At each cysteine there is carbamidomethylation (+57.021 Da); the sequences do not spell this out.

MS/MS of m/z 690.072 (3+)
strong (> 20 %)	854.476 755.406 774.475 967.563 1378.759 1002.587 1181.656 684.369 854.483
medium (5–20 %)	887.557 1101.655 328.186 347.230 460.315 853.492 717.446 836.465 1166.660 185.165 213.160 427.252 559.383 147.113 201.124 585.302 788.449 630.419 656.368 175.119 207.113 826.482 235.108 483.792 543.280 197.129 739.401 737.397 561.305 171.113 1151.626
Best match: KVDGGAGVAVLVDLGSAVLTVK, almost certain
PTMs: none
Monoisotopic mass: 2067.1940 Da
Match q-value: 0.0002
Measured neutral mass: 2067.194 Da
Stretches of unproven order: K1-G7, T20-V21
Assignments:
y1: 147.11
int VA: 171.11
int VL-CO: 185.17
int TV: 201.12
int VL: 213.16
int LVD: 328.19
y3: 347.23
y4: 460.32
y5: 559.38
b7: 585.30
y6: 630.42
b8: 684.37
y7: 717.45
b9-H2O: 737.40
b9: 755.41
y8: 774.48
y18-NH3^2+: 826.48
b10-H2O: 836.47
b10: 854.48
y9: 887.56
b11: 967.56
y10: 1002.59
y11: 1101.66
b13: 1181.66

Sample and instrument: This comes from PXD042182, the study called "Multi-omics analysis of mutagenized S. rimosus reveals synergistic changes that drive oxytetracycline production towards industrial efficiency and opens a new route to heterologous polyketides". This one is from Streptomyces rimosus subsp. rimosus. Conditions of this sample: material: cells. Protease for the digest: trypsin. The mass spectrometer used for acquisition was Q Exactive HF. Processing: isotope clusters collapsed and converted to charge 1; other peaks left as measured.